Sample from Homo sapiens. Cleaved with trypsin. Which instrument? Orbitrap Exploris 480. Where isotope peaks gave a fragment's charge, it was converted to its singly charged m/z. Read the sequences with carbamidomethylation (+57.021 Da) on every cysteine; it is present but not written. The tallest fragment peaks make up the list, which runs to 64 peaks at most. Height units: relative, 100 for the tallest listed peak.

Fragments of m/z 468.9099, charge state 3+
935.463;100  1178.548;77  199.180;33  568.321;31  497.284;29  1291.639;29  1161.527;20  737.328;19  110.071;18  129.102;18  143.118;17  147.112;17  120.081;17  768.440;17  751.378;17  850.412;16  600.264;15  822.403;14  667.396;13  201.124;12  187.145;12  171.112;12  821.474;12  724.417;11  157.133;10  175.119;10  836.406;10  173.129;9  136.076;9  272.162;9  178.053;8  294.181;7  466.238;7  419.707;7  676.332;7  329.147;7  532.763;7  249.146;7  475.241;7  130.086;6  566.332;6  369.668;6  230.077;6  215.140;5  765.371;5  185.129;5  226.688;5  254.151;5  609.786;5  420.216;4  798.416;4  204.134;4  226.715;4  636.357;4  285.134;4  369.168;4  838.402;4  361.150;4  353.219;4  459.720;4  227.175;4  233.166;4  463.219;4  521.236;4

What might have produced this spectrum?
LINDVLHHCQR
Confidence: 99%
Could also be: none

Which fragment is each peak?
ion	m/z
y1	175.119
y4	600.264
y5	737.328
y5(2+)	369.168
y6	850.412
y7(2+)	475.241
y8(2+)	532.763
y9	1178.548
y10	1291.639
b2	227.175
y9-NH3	1161.527
a2	199.180
int(NDV)	329.147
immonium H	110.071

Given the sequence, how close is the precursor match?
A theoretical m/z of 468.9103 puts the error at -0.9 ppm.

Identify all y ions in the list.
y1, y4, y5, y6, y7, y8, y9 and y10.